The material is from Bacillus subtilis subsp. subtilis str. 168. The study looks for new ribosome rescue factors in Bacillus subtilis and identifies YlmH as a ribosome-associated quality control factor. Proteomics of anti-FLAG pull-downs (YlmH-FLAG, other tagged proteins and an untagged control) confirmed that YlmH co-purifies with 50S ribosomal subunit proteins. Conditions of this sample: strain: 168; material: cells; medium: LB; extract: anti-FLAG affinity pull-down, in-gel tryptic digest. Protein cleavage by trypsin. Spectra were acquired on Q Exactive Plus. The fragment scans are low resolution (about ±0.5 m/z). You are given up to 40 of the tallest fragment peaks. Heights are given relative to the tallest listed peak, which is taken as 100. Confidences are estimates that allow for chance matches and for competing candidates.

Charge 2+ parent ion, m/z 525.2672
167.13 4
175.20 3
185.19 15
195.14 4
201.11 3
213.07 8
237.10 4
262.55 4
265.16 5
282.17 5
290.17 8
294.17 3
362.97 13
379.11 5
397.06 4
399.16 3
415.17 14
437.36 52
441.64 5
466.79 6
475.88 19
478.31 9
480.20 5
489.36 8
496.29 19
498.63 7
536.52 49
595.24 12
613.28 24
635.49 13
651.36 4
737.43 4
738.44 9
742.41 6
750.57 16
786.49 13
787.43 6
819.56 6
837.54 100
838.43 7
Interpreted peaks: 175.20 = y1 | 290.17 = y2 | 437.36 = y3 | 536.52 = y4 | 635.49 = y5 | 750.57 = y6 | 837.54 = y7 | 475.88 = y8++ | 213.07 = b2 | 415.17 = b4 | 613.28 = b6 | 819.56 = y7-H2O | 195.14 = b2-H2O | 282.17 = b3-H2O | 496.29 = b5-H2O | 595.24 = b6-H2O | 742.41 = b7-H2O | 185.19 = a2 | 838.43 = y7 isotope
Peptide: [Acetyl]-GISDVVFDR
Posterior probability: 80%
Other possibilities: none
Observed mass: 1048.520 Da